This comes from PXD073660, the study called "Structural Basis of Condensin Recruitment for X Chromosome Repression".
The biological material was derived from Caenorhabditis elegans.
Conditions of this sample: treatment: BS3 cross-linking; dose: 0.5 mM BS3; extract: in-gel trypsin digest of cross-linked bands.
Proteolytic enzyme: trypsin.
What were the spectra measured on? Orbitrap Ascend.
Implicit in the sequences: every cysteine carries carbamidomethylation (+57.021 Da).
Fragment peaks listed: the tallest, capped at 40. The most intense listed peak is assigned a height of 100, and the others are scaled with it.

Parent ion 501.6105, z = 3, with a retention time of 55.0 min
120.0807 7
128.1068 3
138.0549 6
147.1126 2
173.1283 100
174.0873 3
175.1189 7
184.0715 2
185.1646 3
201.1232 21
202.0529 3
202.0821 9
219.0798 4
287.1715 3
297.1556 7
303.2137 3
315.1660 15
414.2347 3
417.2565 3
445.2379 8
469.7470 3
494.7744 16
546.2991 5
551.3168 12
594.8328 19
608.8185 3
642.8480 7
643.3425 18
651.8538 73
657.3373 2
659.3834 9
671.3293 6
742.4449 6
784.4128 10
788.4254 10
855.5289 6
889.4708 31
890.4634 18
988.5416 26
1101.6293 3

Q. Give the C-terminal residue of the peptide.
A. R, that is, arginine.

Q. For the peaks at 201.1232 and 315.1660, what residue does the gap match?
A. A difference of 114.0428 is observed; it matches asparagine (N), residue mass 114.0429.

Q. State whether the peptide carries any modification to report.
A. No reportable modification.

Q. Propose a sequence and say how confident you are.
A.
#1 SLNSIVTELENKR: firm

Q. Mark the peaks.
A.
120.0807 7 n/a
128.1068 3 n/a
138.0549 6 n/a
147.1126 2 n/a
173.1283 100 a_2+
174.0873 3 internal NS-CO
175.1189 7 y_1+
184.0715 2 internal NS-H2O
185.1646 3 n/a
201.1232 21 b_2+
202.0529 3 n/a
202.0821 9 internal NS
219.0798 4 n/a
287.1715 3 a_3+
297.1556 7 b_3-H2O+
303.2137 3 y_2+
315.1660 15 b_3+
414.2347 3 internal NSIV
417.2565 3 y_3+
445.2379 8 y_7++
469.7470 3 n/a
494.7744 16 y_8++
546.2991 5 y_4+
551.3168 12 y_9++
594.8328 19 y_10++
608.8185 3 n/a
642.8480 7 y_11-H2O++
643.3425 18 y_11-NH3++
651.8538 73 y_11++
657.3373 2 n/a
659.3834 9 y_5+
671.3293 6 n/a
742.4449 6 n/a
784.4128 10 n/a
788.4254 10 y_6+
855.5289 6 n/a
889.4708 31 y_7+
890.4634 18 n/a
988.5416 26 y_8+
1101.6293 3 y_9+

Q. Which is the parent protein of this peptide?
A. Chromosome condensation protein dpy-27 (dpy-27, P48996), residues 380 to 392.

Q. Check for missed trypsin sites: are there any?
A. 1 left uncut: after K12.

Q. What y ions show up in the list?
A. y1, y2, y3, y4, y5, y6, y7, y8, y9, y10 and y11.